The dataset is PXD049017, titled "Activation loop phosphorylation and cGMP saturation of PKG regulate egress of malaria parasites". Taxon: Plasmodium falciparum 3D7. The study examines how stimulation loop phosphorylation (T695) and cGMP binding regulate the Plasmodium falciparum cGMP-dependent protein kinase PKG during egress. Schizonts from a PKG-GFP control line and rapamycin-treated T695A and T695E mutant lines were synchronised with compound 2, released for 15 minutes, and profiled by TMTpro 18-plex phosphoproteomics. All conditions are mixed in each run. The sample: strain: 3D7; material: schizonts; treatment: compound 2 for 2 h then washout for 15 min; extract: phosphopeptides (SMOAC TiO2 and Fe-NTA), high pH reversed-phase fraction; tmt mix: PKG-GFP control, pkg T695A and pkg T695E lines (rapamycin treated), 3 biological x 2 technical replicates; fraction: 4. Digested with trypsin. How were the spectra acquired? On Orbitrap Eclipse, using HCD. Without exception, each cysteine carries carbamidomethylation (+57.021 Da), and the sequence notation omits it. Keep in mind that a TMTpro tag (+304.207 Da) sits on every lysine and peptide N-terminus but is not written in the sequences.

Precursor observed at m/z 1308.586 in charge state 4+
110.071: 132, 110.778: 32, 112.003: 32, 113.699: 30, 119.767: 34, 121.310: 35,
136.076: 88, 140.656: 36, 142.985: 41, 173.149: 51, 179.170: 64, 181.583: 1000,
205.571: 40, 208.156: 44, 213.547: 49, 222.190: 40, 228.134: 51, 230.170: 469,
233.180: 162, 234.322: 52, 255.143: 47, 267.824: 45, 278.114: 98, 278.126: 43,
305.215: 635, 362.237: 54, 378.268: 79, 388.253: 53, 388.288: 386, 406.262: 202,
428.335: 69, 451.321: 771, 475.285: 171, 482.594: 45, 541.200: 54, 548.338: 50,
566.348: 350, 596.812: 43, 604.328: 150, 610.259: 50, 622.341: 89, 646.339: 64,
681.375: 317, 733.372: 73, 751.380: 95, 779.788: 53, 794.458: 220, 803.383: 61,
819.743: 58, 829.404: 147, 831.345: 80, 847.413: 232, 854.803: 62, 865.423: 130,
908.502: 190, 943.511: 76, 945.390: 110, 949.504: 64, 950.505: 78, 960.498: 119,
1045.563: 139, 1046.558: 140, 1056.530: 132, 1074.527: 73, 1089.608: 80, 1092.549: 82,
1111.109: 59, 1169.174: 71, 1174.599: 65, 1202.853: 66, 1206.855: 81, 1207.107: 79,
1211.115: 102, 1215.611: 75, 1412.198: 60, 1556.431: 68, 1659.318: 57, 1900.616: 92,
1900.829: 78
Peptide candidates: {"TS(+79.97)EENINYNS(+79.97)NNS(+79.97)NENSVQDKKS(+79.97)VEEHNIDDK": 0.10, "TS(+79.97)EENINYNS(+79.97)NNS(+79.97)NENS(+79.97)VQDKKSVEEHNIDDK": 0.10, "TS(+79.97)EENINYNS(+79.97)NNSNENS(+79.97)VQDKKS(+79.97)VEEHNIDDK": 0.10, "TS(+79.97)EENINYNSNNS(+79.97)NENS(+79.97)VQDKKS(+79.97)VEEHNIDDK": 0.10}
The fragments leave the site open.
Neutral mass: 5230.315 Da
Peak annotations, taking the likeliest candidate: 110.071 is immonium H; 136.076 is immonium Y; 305.215 is intact tag; 378.268 is a(1); 406.262 is b(1); 451.321 is y(1); 475.285 is b(2)-98; 548.338 is y(2)-18; 566.348 is y(2); 604.328 is b(3)-98; 681.375 is y(3); 733.372 is b(4)-98; 794.458 is y(4); 831.345 is b(4); 847.413 is b(5)-98; 908.502 is y(5); 945.390 is b(5); 960.498 is b(6)-98; 1045.563 is y(6); 1046.558 is y(6) isotope; 1174.599 is y(7)